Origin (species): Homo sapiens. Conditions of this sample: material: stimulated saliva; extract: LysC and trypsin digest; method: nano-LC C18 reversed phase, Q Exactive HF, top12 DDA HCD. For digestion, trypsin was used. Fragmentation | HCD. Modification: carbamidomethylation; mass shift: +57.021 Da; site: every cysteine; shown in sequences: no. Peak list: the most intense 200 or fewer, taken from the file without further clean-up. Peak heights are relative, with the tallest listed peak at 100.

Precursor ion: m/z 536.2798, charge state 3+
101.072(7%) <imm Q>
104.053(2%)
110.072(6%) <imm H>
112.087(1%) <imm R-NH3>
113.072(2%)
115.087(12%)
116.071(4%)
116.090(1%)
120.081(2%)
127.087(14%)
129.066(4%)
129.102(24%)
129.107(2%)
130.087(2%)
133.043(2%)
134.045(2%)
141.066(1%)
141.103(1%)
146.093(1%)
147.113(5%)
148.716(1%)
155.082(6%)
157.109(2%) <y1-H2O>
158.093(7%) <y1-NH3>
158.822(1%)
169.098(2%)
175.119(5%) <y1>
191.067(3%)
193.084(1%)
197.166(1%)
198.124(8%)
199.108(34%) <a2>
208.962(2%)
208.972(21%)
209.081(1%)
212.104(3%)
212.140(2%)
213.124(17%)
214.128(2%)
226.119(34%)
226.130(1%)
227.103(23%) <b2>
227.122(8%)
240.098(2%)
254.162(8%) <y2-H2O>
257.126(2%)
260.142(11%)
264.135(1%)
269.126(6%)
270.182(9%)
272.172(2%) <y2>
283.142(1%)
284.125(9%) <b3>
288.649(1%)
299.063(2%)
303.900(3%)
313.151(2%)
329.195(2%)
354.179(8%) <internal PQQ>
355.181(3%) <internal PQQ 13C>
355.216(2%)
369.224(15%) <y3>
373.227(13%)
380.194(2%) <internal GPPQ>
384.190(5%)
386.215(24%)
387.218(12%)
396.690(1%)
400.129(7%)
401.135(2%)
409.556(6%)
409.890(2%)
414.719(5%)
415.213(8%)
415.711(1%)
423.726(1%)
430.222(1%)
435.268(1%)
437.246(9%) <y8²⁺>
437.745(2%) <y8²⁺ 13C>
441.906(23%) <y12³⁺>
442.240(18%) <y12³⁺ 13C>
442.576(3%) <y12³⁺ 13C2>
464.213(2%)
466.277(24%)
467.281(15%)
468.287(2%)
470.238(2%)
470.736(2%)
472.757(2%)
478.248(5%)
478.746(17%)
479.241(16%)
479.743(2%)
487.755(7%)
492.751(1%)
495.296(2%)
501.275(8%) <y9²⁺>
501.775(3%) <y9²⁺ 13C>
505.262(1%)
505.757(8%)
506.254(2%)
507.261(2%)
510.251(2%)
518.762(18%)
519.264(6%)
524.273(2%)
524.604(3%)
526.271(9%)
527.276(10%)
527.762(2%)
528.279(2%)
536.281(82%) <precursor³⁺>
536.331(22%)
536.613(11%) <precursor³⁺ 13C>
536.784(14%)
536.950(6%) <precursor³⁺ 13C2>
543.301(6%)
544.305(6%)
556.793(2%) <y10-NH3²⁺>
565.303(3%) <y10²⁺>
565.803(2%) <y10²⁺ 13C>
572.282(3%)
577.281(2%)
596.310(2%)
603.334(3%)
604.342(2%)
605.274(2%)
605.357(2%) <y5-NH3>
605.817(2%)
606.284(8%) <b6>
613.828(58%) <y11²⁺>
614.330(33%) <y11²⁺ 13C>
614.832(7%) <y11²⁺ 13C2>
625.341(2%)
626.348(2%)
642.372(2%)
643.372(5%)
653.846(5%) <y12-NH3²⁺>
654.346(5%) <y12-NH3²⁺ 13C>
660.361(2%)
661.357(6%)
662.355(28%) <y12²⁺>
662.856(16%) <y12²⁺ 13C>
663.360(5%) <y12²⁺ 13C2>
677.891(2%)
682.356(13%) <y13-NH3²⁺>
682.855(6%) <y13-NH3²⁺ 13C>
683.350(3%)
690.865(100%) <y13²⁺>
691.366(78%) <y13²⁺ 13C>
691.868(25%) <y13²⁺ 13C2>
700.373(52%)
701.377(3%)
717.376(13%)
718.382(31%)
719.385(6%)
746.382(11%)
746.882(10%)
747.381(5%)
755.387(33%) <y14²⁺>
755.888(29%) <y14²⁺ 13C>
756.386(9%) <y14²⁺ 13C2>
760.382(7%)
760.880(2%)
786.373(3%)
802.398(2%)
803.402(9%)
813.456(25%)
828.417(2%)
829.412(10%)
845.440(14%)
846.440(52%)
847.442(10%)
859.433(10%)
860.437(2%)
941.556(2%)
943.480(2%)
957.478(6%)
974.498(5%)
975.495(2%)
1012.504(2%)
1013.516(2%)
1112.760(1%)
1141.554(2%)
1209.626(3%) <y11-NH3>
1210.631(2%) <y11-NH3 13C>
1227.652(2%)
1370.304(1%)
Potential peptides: {"PQ(deam)GPPQQGGHPRPPR": "confident"}
Theoretical neutral mass: 1605.8124 Da
Error: +3.2 ppm
Explained intensity: 46%
Bond coverage: 10 of 14
From protein: Salivary acidic proline-rich phosphoprotein 1/2 (PRH1, P02810)
Observed mass: 1605.818 Da
Stretches of unproven order: G8-R12